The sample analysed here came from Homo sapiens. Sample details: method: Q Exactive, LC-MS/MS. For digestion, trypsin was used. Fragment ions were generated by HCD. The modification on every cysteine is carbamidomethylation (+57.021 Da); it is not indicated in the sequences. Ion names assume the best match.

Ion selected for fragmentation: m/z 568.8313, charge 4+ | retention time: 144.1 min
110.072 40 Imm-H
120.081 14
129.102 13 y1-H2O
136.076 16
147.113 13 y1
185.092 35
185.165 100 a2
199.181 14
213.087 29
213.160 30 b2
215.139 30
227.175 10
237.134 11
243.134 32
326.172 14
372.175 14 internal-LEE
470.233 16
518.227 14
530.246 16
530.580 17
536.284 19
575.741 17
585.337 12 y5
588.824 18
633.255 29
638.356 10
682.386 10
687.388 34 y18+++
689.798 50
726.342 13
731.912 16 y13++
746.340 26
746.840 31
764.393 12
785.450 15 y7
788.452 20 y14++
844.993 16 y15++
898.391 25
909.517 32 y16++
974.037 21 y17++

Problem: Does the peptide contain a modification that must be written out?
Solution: None.

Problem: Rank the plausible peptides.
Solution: VILEELIVRGHEVTVLTHSK
Est. probability: 99%

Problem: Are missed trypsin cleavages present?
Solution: Number missed: 1, directly after R9.

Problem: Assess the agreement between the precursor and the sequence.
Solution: Theory gives m/z 568.8310; the error is then +0.5 ppm.

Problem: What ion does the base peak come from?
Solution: m/z: 185.165 | Ion: a2 | Description: the first 2 residues (VI), charge 1+, minus CO